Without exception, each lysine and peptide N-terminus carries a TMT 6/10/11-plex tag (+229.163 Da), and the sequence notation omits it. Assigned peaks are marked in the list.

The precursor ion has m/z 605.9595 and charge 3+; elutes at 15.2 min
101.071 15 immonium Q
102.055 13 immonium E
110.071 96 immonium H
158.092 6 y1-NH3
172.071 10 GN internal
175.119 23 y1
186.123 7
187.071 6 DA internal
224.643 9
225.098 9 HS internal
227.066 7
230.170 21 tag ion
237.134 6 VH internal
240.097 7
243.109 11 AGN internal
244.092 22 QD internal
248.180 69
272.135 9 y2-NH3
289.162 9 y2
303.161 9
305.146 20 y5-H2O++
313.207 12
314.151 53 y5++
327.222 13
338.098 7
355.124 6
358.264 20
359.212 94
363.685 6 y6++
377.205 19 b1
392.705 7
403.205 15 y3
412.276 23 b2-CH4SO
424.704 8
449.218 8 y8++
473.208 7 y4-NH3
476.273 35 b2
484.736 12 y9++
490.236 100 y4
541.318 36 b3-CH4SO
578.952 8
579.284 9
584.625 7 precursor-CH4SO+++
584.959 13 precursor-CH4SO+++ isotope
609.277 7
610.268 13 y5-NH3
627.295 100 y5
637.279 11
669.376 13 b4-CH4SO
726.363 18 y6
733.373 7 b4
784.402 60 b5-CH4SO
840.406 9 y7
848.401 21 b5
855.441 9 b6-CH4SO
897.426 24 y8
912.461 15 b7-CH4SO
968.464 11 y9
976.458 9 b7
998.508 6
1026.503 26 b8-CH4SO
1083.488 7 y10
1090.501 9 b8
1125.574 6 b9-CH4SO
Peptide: M[+15.9949]VEQDAGNVHSNNR, probability 99%
PTMs: oxidation on M1 | Bond coverage: 12 of 13 | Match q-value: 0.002 | Protein's organism: Plasmodium falciparum | Neutral mass: 1814.857 Da | Order taken from the database: E3-Q4

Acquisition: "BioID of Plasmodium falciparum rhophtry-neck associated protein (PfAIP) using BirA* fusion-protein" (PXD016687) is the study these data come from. Sample: Plasmodium falciparum. Schizont-stage infected erythrocytes purified, lysed; streptavidin pull-down of biotinylated proteins, on-bead trypsin digestion, TMT6plex labelling and pooling; nanoLC C18 (HSS T3), Q Exactive Plus, positive DDA. The protease here was trypsin.